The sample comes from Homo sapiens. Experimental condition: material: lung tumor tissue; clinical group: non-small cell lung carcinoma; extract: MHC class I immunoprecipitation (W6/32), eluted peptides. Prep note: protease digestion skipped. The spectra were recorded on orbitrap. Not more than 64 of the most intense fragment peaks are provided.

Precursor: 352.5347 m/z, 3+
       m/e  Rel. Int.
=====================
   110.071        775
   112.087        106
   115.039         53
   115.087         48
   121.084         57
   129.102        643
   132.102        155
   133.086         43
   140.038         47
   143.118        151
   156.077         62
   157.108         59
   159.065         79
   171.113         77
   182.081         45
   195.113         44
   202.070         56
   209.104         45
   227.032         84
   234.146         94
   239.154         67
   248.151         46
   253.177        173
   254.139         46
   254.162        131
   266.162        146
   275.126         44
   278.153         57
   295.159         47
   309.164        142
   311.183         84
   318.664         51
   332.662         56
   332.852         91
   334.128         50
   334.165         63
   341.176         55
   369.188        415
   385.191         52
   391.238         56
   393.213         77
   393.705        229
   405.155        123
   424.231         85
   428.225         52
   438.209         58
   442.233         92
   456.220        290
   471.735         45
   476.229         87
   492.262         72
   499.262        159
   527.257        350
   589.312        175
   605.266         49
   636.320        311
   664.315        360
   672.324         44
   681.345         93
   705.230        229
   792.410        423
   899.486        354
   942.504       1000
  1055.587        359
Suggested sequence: RPGRPCTRL 90%
Modified residues: none; Chemical formula: C43H78N18O11S; Calculated mass: 1054.5818 Da; Explained intensity: 16%; Backbone bonds with an ion: 6 of 8; Protein match: Transcription factor MafB (MAFB, Q9Y5Q3); Residues: 41-49; Taxon: Homo sapiens; Neutral mass: 1054.582 Da; Order not fixed by the main ion series: C6-R8
Assignments: 132.102 is y1+, 492.262 is y4+, 589.312 is y5+, 295.159 is y5++, 899.486 is y8+, 254.162 is b2+, 311.183 is b3+, 234.146 is b4++, 1055.587 is parent+, 112.087 is immonium R-NH3
Likely co-fragmented peptide: RPDSAHKML, charge 3, m/z 352.19; its peaks: 369.188 is b3+, 391.238 is y3+, 456.220 is b4+, 527.257 is b5+, 664.315 is b6+, 792.410 is b7+